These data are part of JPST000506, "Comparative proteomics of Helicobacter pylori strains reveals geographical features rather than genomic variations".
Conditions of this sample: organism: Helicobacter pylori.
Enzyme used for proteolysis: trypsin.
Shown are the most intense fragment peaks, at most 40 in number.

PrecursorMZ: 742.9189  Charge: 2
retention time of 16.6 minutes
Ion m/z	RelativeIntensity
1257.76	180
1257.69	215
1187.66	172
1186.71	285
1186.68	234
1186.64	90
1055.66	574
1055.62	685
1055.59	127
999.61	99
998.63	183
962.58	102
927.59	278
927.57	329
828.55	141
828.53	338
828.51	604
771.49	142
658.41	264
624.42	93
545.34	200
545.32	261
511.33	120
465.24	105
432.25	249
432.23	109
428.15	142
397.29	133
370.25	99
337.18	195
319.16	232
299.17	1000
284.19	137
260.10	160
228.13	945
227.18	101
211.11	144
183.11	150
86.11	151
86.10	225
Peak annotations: 86.10 L/I immonium | 211.11 b2-NH3 | 227.18 internal LI | 228.13 b2 | 260.10 internal AMG | 299.17 b3 | 319.16 y3 | 432.25 y4 | 545.34 y5 | 658.41 y6 | 771.49 y7 | 828.51 y8 | 927.59 y9 | 998.63 y10 | 1055.66 y11 | 1186.68 y12
Match: LNAMGAVGLILLGDK [0.99]
Precursor error: -13.5 ppm
Matched intensity: 55%
Bond coverage: 11 of 14
Observed mass: 1483.823 Da